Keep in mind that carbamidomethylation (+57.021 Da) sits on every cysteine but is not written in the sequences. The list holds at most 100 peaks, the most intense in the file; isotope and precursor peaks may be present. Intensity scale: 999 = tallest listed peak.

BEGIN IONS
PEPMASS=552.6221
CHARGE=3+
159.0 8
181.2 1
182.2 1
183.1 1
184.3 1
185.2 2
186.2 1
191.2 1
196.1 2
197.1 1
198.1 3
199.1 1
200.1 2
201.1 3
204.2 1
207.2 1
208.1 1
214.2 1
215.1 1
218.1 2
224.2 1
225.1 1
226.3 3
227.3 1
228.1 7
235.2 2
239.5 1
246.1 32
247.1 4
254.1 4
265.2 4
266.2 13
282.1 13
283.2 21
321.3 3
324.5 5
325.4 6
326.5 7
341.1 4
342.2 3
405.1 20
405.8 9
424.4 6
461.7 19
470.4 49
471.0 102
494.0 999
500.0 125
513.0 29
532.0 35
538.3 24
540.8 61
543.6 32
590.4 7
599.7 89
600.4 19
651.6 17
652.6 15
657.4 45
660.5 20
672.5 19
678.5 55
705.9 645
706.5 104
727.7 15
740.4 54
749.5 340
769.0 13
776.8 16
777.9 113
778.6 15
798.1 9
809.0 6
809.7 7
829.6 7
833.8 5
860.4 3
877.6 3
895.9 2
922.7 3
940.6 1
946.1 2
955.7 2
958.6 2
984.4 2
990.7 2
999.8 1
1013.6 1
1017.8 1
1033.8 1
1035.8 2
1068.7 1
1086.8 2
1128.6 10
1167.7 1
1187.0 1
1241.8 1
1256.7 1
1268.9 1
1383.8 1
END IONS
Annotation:
  283.2 y2 +QK(+8)
  405.1 y6++
  599.7 y9++ +YLL
  657.4 y10++ +D
  705.9 y11++ +P
  471.0 y11+++
  749.5 y12++ +S
  500.0 y12+++
  777.9 y13++ +G
  246.1 b3 +TGS
  740.4 y12-H2O++
  494.0 y12-H2O+++
  513.0 y13-H2O+++
  678.5 b12-H2O++
Proposed sequence: TGSPDYLLHFLEQK(+8)
ID confidence: 0.99
PTMs: a heavy SILAC label on K14
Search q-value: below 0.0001
From protein: 1-pyrroline-5-carboxylate dehydrogenase (rocA, A6QK44)
Species: Staphylococcus aureus
Measured neutral mass: 1654.844 Da
Stretches of unproven order: Y6-L8, H9-E12, Q13-K14

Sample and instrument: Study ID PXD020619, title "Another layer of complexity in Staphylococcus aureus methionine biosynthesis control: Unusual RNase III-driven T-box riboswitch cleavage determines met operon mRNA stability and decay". The specimen is from Staphylococcus aureus subsp. aureus str. Newman. Recorded for this sample: strain: Newman; material: cells; medium: chemically defined medium without methionine; treatment: methionine addition after methionine deprivation; dose: 10 mM methionine. The digest was prepared with trypsin. Fragment m/z values are accurate only to about 0.5.